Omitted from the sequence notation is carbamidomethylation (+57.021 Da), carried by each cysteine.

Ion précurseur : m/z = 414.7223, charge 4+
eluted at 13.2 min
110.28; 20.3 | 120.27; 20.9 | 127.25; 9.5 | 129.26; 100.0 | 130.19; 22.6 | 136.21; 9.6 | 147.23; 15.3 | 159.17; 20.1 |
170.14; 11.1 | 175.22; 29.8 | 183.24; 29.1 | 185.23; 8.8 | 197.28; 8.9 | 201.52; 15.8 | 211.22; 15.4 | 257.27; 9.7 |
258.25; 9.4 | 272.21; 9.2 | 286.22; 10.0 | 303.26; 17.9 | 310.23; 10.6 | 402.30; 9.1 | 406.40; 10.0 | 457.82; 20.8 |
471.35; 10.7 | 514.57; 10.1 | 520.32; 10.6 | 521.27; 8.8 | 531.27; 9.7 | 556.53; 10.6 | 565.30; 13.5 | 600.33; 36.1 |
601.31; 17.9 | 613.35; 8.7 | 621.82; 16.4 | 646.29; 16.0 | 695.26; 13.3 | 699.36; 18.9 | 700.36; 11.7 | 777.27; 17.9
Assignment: KVWLTNHMDEVKR
Certainty: very strong, 99%
Also possible: n/a
Modifications: none | Molecular formula: C73H118N22O20S | Mass error: -0.8 ppm | Explained intensity: 35% | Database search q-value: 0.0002 | From protein: DNA topoisomerase 2 (Top2, P15348) | Residues: 642-654 | Species: Drosophila melanogaster | Observed mass: 1654.860 Da | Order not fixed by the main ion series: K1-W3, T5-N6
Peaks accounted for: 159.17 -> immonium W, 175.22 -> y1, 211.22 -> b2-17, 286.22 -> y2-17, 303.26 -> y2, 402.30 -> y3, 457.82 -> y7^2+, 531.27 -> y4, 565.30 -> y9^2+, 600.33 -> a5, 621.82 -> y10^2+, 646.29 -> y5, 777.27 -> y6

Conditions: The study covers Drosophila melanogaster and Homo sapiens. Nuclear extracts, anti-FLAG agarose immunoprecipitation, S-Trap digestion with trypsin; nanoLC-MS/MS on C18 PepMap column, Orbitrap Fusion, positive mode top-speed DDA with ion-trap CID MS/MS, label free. Sample conditions: strain: S2. Digestion of the proteins employed trypsin. Which instrument? Orbitrap Fusion. Fragment masses are of low resolution, good to about 0.5 m/z.